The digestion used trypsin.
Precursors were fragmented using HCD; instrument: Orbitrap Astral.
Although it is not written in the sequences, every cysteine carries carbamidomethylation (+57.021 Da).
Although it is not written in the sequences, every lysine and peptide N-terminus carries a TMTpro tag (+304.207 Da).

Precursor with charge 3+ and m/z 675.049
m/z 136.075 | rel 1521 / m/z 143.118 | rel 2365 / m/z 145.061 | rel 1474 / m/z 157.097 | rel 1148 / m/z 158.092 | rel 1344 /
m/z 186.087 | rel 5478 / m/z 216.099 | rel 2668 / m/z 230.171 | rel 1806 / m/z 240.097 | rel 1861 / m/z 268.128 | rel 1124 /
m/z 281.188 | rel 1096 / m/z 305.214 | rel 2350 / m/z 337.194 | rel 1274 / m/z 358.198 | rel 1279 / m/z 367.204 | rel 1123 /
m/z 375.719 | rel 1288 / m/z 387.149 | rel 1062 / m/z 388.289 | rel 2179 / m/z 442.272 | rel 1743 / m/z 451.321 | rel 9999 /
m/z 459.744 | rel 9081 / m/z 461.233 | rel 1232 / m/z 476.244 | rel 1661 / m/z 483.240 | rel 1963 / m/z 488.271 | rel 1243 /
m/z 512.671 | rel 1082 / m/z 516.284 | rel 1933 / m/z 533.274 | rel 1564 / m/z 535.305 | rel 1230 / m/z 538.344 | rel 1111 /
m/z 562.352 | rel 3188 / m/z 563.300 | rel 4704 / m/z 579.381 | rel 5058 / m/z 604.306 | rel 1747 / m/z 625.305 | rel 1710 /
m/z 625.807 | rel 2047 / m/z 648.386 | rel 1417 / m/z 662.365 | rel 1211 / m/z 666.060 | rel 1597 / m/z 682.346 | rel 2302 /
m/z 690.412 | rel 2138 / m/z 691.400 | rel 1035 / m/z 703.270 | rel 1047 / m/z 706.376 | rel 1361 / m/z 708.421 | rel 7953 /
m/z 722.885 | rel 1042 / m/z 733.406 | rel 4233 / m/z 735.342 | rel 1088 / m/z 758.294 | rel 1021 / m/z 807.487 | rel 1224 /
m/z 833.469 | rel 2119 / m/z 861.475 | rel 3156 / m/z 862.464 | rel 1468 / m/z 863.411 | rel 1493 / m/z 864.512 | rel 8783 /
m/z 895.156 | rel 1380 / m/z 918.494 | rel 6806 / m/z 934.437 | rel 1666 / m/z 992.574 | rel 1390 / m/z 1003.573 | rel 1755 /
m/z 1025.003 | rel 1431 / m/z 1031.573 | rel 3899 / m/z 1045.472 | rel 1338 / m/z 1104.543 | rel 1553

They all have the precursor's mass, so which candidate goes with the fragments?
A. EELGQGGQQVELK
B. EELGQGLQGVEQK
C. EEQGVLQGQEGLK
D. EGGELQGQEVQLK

EELGQGLQGVEQK, listed as B. The number of matched b and y ions is 5 for A, 11 for B, 2 for C and 2 for D.

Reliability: near certain
Fragment assignments:
| m/z | ion |
|---|---|
| 157.097 | internal GV |
| 158.092 | internal GQ-CO |
| 186.087 | internal GQ |
| 305.214 | cleaved tag |
| 451.321 | y1 |
| 488.271 | y6-NH3^2 |
| 535.305 | a2 |
| 562.352 | y2-NH3 |
| 563.300 | b2 |
| 579.381 | y2 |
| 648.386 | a3 |
| 690.412 | y3-H2O |
| 691.400 | y3-NH3 |
| 708.421 | y3 |
| 733.406 | b4 |
| 807.487 | y4 |
| 833.469 | a5 |
| 861.475 | b5 |
| 864.512 | y5 |
| 918.494 | b6 |
| 992.574 | y6 |
| 1003.573 | a7 |
| 1031.573 | b7 |